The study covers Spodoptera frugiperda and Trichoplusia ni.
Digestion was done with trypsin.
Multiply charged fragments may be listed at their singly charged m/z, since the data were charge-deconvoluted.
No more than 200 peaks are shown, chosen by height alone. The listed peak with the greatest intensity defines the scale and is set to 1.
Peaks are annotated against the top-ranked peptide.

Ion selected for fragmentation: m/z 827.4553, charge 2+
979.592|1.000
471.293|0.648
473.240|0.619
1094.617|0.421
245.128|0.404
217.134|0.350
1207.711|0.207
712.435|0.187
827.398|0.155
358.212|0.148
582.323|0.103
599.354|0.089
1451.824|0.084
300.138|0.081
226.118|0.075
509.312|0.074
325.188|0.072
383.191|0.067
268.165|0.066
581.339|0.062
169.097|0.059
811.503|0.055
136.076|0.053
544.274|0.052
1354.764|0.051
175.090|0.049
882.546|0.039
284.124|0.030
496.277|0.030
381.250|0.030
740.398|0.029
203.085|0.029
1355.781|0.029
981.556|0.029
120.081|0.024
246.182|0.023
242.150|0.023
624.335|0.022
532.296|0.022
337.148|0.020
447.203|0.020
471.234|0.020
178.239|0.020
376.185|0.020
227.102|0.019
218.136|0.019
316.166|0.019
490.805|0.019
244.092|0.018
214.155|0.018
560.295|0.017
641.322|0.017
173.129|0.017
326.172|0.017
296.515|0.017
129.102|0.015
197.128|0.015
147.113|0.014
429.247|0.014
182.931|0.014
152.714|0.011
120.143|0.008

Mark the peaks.
mz,ion
147.113,y1
246.182,y2
471.293,y4
599.354,y5
712.435,y6
811.503,y7
882.546,y8
979.592,y9
1094.617,y10
1207.711,y11
1354.764,y12
1451.824,y13
203.085,b2
300.138,b3
447.203,b4
560.295,b5
129.102,y1-H2O
582.323,y5-NH3
175.090,a2
532.296,a5
169.097,int(AP)
214.155,int(IQ-CO)
217.134,int(PF-CO)
226.118,int(QP)
242.150,int(IQ)
245.128,int(PF)
268.165,int(PAV)
284.124,int(DPA)
316.166,int(APF)
325.188,int(PQV)
326.172,int(LDP)
358.212,int(PFL)
376.185,int(FLD)
381.250,int(PAVI)
383.191,int(DPAV)
429.247,int(APFL)
473.240,int(PFLD)
509.312,int(PAVIQ)
120.081,imm F
218.136,int(PF-CO) iso1

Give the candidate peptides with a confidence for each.
MAPFLDPAVIQPQVK
Confidence: 0.99

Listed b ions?
b2, b3, b4 and b5.

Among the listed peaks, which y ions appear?
y1, y2, y4, y5, y6, y7, y8, y9, y10, y11, y12 and y13.

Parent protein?
Protein phosphatase PP2A regulatory subunit A (LOC118270367, A0A9R0D6C8, Spodoptera frugiperda), residues 549 to 563 (not unique: other genes encoding it, 2).